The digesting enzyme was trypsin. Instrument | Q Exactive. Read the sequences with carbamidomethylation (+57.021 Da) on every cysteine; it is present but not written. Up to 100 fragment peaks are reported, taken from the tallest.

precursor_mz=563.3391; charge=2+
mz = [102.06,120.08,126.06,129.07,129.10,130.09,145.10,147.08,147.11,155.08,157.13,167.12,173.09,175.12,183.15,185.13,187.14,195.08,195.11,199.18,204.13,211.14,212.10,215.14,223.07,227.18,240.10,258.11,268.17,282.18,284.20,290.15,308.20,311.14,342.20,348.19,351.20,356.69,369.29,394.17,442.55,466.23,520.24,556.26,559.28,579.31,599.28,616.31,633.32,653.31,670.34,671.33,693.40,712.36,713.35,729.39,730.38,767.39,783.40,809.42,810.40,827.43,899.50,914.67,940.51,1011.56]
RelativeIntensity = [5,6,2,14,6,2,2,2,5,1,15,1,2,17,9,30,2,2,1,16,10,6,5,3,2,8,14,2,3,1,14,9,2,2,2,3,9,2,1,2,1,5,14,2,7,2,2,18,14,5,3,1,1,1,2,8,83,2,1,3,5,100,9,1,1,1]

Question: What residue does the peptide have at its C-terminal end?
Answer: K (lysine).

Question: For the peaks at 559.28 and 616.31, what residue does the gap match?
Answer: A difference of 57.03 is observed; it matches glycine (G), residue mass 57.02.

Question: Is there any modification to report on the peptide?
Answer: No, there is none to report.

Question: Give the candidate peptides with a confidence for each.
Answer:
  ILGLLGPNGSGK | confident

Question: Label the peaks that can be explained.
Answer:
y1-H2O: 129.10
y1-NH3: 130.09
y1: 147.11
a2: 199.18
y2: 204.13
b2: 227.18
b3: 284.20
y4: 348.19
y8-NH3++: 356.69
y6: 559.28
y7-NH3: 599.28
y7: 616.31
y8-NH3: 712.36
y8: 729.39
y10: 899.50
Looks chimeric with: IAIPPLTEDR, 2+, precursor 562.82. Ions: y1 175.12, b2 185.13, y2 290.15, y4 520.24, y5 633.32, y6 730.38, y7 827.43, y8 940.51, y9 1011.56